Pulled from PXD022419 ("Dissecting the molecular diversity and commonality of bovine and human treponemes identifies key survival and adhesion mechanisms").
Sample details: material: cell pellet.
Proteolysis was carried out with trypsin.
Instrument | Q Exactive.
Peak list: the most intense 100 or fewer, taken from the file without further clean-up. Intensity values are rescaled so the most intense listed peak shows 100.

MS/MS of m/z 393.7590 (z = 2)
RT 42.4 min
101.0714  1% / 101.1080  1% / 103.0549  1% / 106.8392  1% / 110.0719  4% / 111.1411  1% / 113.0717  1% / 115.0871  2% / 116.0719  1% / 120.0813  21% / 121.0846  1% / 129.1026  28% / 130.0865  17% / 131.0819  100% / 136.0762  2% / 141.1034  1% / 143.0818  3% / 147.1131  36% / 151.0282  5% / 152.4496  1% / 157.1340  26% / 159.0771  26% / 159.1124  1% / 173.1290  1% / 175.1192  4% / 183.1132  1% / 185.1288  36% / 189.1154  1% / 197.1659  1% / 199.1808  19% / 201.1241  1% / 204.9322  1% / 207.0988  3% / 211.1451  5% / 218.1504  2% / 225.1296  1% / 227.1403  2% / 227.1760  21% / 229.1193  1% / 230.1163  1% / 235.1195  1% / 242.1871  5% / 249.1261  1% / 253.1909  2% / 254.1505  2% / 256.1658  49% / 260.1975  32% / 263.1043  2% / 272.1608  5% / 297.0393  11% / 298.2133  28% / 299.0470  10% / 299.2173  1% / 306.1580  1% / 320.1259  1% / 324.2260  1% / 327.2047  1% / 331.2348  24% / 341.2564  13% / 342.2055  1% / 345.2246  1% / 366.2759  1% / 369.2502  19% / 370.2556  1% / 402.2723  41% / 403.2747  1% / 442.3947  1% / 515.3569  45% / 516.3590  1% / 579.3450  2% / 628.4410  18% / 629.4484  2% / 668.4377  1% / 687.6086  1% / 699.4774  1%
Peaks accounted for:
131.0819,a2+
256.1658,int LAA
515.3569,y5+
402.2723,y4+
147.1131,y1+
185.1288,int AI
260.1975,y2+
129.1026,y1-H2O+
298.2133,int AIL
159.0771,b2+
157.1340,int AI-CO
331.2348,y3+
227.1760,int IL
369.2502,int AILA
199.1808,int IL-CO
628.4410,y6+
130.0865,y1-NH3+
242.1871,y2-H2O+
272.1608,b3+
143.0818,int AA
115.0871,int AA-CO
629.4484,y6+ isotope
254.1505,b3-H2O+
101.1080,immonium K
699.4774,y7+
370.2556,int AILA isotope
403.2747,y4+ isotope
516.3590,y5+ isotope
299.2173,int AIL isotope
ID: SAILAALK
Probability correct: 0.99
Theoretical neutral mass: 785.5011 Da | Precursor error: +3.0 ppm | Bonds covered: 7 of 7 | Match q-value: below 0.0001 | Order not fixed by the main ion series: none